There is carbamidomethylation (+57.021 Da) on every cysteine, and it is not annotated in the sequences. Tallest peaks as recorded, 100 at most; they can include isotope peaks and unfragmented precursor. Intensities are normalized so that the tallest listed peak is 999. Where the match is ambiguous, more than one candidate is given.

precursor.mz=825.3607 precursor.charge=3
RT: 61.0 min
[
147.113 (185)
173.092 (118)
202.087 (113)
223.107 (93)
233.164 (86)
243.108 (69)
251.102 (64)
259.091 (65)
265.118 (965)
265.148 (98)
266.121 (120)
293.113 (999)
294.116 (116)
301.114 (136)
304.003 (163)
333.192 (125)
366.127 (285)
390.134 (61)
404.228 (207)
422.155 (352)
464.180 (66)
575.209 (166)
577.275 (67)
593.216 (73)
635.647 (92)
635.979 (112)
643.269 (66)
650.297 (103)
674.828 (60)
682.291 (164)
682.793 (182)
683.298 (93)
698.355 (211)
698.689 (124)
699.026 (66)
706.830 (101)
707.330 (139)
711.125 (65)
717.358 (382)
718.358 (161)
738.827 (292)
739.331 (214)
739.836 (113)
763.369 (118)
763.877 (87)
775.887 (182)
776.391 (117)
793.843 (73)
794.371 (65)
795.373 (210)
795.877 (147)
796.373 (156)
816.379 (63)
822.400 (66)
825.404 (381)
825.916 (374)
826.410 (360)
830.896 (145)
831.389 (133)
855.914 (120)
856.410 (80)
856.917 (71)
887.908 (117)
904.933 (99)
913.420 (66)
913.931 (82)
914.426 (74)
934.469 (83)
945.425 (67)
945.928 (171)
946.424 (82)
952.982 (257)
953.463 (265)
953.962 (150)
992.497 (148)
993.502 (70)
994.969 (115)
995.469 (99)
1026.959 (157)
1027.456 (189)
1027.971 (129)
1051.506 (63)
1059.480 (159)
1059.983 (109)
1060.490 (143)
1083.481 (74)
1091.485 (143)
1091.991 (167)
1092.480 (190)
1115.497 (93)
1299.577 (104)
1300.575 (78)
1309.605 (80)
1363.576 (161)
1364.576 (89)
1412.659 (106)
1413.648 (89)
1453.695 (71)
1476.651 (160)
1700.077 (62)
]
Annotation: 293.11 b2; 265.12 a2; 717.36 y6; 422.16 b3; 738.83 y12²⁺; 739.33 y12²⁺ isotope; 795.37 y13²⁺; 404.23 y3; 1027.46 y17²⁺ isotope; 147.11 y1; 682.79 y11²⁺ isotope; 1091.99 y18²⁺ isotope; 682.29 y11²⁺; 1363.58 y11; 718.36 y6 isotope; 1476.65 y12; 1059.48 y18-CH4SO²⁺; 1026.96 y17²⁺; 796.37 y13²⁺ 2nd isotope; 795.88 y13²⁺ isotope; 830.90 y14²⁺; 1060.49 y18-CH4SO²⁺ 2nd isotope; 1091.49 y18²⁺; 707.33 y12-CH4SO²⁺ isotope; 301.11 internal DNA; 333.19 y2; 266.12 a2 isotope; 855.91 y15-CH4SO²⁺; 887.91 y15²⁺; 294.12 b2 isotope; 739.84 y12²⁺ 2nd isotope; 1059.98 y18-CH4SO²⁺ isotope; 1412.66 y12-CH4SO; 1299.58 y11-CH4SO; 706.83 y12-CH4SO²⁺; 683.30 y11²⁺ 2nd isotope; 1115.50 y9; 1364.58 y11 isotope; 856.41 y15-CH4SO²⁺ isotope; 1300.58 y11-CH4SO isotope; 856.92 y15-CH4SO²⁺ 2nd isotope; 945.43 y16²⁺; 464.18 internal YDNA; 259.09 internal EE
Peptide: YEEYDNAIITM[Oxidation]M[Oxidation]NHPTDAWK [99%]
Modified residues: oxidation on M11 and oxidation on M12; Formula: C108H156N26O37S2; Theoretical neutral mass: 2473.0566 Da; Bond coverage: 13 of 19; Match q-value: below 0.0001; Protein match: Clathrin heavy chain 1 (CLTC, P49951); Species: Bos taurus

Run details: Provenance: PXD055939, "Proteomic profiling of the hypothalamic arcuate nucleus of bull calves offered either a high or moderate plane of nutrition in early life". Sample organism: Bos taurus. Proteins were cut into peptides with trypsin. Tandem mass spectra were obtained on Q Exactive HF by means of HCD fragmentation.